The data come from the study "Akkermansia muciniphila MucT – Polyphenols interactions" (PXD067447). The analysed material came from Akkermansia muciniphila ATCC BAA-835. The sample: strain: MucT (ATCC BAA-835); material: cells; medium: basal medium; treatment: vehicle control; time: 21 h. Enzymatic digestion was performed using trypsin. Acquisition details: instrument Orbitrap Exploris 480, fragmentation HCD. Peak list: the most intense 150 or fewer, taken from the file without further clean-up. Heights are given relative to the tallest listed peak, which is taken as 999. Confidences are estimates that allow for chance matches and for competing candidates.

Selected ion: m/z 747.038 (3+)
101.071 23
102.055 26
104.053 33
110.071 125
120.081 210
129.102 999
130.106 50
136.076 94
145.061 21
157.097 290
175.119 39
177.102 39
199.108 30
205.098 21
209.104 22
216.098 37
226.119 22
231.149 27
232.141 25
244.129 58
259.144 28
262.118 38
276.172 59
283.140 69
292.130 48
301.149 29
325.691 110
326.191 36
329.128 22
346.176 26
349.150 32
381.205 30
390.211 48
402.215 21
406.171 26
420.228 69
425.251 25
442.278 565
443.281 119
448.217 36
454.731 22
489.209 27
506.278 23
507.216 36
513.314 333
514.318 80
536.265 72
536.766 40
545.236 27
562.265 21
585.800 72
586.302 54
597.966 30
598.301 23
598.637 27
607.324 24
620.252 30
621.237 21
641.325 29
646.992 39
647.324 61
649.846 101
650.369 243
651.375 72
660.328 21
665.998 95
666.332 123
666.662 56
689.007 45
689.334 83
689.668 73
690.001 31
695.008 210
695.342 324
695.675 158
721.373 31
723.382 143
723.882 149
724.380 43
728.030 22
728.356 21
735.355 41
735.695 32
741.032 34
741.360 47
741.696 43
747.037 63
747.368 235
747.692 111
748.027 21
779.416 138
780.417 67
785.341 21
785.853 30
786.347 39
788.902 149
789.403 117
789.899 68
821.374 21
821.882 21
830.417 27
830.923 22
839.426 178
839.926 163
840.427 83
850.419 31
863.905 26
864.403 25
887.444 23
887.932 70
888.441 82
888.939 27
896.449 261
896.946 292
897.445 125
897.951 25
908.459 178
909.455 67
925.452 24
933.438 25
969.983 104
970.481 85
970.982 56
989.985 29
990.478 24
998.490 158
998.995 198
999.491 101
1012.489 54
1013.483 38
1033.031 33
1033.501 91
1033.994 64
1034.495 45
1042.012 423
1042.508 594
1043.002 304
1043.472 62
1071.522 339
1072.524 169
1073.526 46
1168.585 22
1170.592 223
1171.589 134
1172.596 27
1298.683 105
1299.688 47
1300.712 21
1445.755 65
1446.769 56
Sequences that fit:
#1 GVSGFNTMFKVYEEHAPLGR (almost certain, 99%)
Modified residues: none
Chemical formula: C101H151N27O29S
Theoretical neutral mass: 2238.0892 Da
Bond coverage: 18 of 19
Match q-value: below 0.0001
Organism: Akkermansia muciniphila
Observed mass: 2238.092 Da
Order taken from the database: P17-L18
Interpreted peaks:
102.055,E immonium
104.053,M immonium
110.071,H immonium
120.081,F immonium
129.102,a2
130.106,a2 iso1
136.076,Y immonium
145.061,int. SG
157.097,b2
175.119,y1
177.102,int. GF-CO
205.098,int. GF
209.104,int. HA
216.098,int. NT
226.119,b3-H2O
232.141,y2
244.129,b3
262.118,int. FN
276.172,int. FK
283.140,b4-H2O
292.130,int. SGF
301.149,b4
325.691,y6++
326.191,y6++ iso1
381.205,y7-H2O++
390.211,y7++
406.171,int. SGFN
425.251,y4-NH3
442.278,y4
443.281,y4 iso1
448.217,b5
454.731,y8++
506.278,int. MFKV
513.314,y5
514.318,y5 iso1
536.265,y9++
536.766,y9++ iso1
545.236,b6-NH3
562.265,b6
585.800,y10++
586.302,y10++ iso1
641.325,y11-NH3++
649.846,y11++
650.369,y6
651.375,y6 iso1
665.998,y17+++
666.332,y17+++ iso1
666.662,y17+++ iso2
695.008,y18+++
695.342,y18+++ iso1
695.675,y18+++ iso2
723.382,y12++
723.882,y12++ iso1
724.380,y12++ iso2
728.030,y19+++
741.032,parent-H2O+++
741.360,parent-H2O+++ iso1
741.696,parent-H2O+++ iso2
747.037,parent+++
779.416,y7
780.417,y7 iso1
788.902,y13++
789.403,y13++ iso1
789.899,y13++ iso2
830.417,y14-H2O++
830.923,y14-H2O++ iso1
839.426,y14++
839.926,y14++ iso1
840.427,y14++ iso2
863.905,b15++
864.403,b15++ iso1
887.444,y15-H2O++
887.932,y15-NH3++
888.441,y15-NH3++ iso1
888.939,y15-NH3++ iso2
896.449,y15++
896.946,y15++ iso1
897.445,y15++ iso2
897.951,y15++ iso3
908.459,y8
909.455,y8 iso1
969.983,y16++
970.481,y16++ iso1
970.982,y16++ iso2
989.985,y17-NH3++
998.490,y17++
998.995,y17++ iso1
999.491,y17++ iso2
1033.501,y18-NH3++
1033.994,y18-NH3++ iso1
1034.495,y18-NH3++ iso2
1042.012,y18++
1042.508,y18++ iso1
1043.002,y18++ iso2
1071.522,y9
1072.524,y9 iso1
1073.526,y9 iso2
1168.585,b11
1170.592,y10
1171.589,y10 iso1
1172.596,y10 iso2
1298.683,y11
1299.688,y11 iso1
1445.755,y12
1446.769,y12 iso1